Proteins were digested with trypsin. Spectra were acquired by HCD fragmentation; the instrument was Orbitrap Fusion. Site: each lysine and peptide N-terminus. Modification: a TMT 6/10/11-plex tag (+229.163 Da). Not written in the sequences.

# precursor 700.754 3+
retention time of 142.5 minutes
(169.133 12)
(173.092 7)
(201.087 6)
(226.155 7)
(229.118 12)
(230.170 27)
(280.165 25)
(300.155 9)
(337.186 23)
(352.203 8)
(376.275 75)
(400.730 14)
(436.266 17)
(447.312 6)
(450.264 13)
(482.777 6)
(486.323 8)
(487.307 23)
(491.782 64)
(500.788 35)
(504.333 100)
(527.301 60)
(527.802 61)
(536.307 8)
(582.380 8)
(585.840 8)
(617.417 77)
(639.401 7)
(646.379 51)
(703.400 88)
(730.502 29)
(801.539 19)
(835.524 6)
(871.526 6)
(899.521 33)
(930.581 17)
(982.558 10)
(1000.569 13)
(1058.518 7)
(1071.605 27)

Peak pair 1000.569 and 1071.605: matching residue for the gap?
The step is 71.036; alanine (A) has residue mass 71.037 and matches it.

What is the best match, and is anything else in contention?
#1 VM[Oxidation]GLGPVTAVEALLQK, probability 0.99

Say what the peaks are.
internal TA (173.092), internal EA (201.087), internal VE (229.118), whole tag (230.170), internal AVE (300.155), y1 (376.275), y2-H2O (486.323), y2-NH3 (487.307), y2 (504.333), b4-CH4SO (582.380), y3 (617.417), b5-CH4SO (639.401), b4 (646.379), b5 (703.400), y4 (730.502), y5 (801.539), b7-CH4SO (835.524), a7 (871.526), b7 (899.521), y6 (930.581), b8-H2O (982.558), b8 (1000.569), b9 (1071.605)

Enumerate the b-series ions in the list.
b4, b5, b7, b8 and b9.